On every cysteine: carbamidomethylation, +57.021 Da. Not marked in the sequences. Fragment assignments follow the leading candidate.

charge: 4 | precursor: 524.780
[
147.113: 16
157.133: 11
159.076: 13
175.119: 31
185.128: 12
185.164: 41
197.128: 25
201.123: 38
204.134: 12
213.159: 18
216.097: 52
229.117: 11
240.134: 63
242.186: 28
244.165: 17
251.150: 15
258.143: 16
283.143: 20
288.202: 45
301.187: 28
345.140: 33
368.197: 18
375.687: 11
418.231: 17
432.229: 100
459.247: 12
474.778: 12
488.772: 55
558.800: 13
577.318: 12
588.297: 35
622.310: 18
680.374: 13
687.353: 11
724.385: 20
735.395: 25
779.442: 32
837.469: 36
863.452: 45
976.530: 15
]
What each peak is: y2 +KP at 244.165 | y5 +SQE at 588.297 | b2 +LH at 251.150 | b4 +AH at 459.247 | b5 +Y at 622.310 | b6 +L at 735.395 | b6^2+ at 368.197 | b7 +Q at 863.452 | b7^2+ at 432.229 | b8 +L at 976.530 | b8^2+ at 488.772 | b10-H2O^2+ at 558.800 | internal SQE at 345.140
Potential peptides:
* LHAHYLQLASQFVSQEKP (90%)
PTMs: none
Calculated monoisotopic mass: 2095.0851 Da
Bond coverage: 8 of 17
Protein match: Dephospho-CoA kinase (coaE, P0A6J0)
Position in protein: 189-206
Organism: Escherichia coli
Order taken from the database: L1-H2, A3-H4, A9-V13, S14-E16, K17-P18

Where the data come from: In terms of species, the sample is from Escherichia coli. Proteolysis: trypsin. Which instrument and fragmentation? Q Exactive and HCD.